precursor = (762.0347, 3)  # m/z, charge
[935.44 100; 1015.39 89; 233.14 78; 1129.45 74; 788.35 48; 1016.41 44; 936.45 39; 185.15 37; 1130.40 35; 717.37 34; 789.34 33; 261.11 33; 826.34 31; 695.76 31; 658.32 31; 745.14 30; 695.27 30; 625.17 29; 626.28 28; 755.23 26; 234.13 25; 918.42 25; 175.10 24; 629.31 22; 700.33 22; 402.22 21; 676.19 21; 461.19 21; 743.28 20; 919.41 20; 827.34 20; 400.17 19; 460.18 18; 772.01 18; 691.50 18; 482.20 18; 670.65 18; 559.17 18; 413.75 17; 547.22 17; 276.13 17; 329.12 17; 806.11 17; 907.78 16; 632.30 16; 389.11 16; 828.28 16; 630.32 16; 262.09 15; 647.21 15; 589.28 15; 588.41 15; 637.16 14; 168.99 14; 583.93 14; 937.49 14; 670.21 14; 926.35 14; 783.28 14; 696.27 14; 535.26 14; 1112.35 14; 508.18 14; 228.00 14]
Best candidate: VIPAPTDFNTVNPYENSSYR (fairly high, 90%)
Elemental formula: C102H150N26O34
Share of listed intensity explained: 25%
Backbone bonds with an ion: 6 of 19
Protein: DUF218 domain-containing protein (Tery_4400, Q10WI6)
Order taken from the database: V1-V11, N16-Y19
Matched peaks:
175.10,y1
185.15,a2
460.18,b5-H2O or y7++
508.18,y8++
626.28,y5
755.23,y6
918.42,y7
1015.39,y8
1016.41,y8 M+1
1129.45,y9
1130.40,y9 M+1

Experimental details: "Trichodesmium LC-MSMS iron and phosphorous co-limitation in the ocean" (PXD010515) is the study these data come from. The origin of the sample is Trichodesmium erythraeum IMS101. Sample details: strain: IMS101. Digestion enzyme: trypsin. Instrument = Orbitrap Fusion. Fragment tolerance: 0.5 m/z.